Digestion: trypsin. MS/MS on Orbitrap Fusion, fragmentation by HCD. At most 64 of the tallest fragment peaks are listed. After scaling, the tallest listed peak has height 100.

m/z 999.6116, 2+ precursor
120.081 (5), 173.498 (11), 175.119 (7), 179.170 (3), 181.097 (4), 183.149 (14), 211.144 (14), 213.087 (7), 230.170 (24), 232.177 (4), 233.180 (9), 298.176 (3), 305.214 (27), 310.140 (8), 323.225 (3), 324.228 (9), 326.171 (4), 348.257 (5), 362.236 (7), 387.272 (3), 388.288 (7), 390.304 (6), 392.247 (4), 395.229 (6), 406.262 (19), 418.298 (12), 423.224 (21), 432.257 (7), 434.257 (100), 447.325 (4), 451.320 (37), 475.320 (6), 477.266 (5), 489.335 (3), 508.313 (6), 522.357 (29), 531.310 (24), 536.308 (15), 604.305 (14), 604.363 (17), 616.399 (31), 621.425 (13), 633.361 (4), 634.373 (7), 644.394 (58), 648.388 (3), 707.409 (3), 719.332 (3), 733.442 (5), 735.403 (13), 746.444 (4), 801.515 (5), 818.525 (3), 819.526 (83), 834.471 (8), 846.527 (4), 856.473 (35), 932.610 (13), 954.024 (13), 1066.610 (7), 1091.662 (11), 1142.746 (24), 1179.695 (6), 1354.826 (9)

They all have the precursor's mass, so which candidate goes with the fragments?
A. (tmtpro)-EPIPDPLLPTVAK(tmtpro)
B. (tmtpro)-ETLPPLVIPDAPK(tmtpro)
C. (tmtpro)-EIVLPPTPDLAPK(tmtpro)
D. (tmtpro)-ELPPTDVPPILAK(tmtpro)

A fits best.

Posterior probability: 99%
Peak assignments: 183.149 internal-PI-CO | 211.144 internal-PI | 213.087 internal-PD | 298.176 internal-PTV | 305.214 tag ion | 310.140 internal-PDP | 324.228 internal-PLL | 326.171 internal-IPD | 406.262 a1 | 423.224 internal-PIPD | 434.257 b1 | 451.320 y1 | 522.357 y2 | 531.310 b2 | 536.308 internal-PDPLL | 616.399 a3 | 621.425 y3 | 633.361 internal-PIPDPL | 644.394 b3 | 801.515 y5-H2O | 819.526 y5 | 856.473 b5 | 932.610 y6 | 1066.610 b7 | 1142.746 y8 | 1179.695 b8 | 1354.826 y10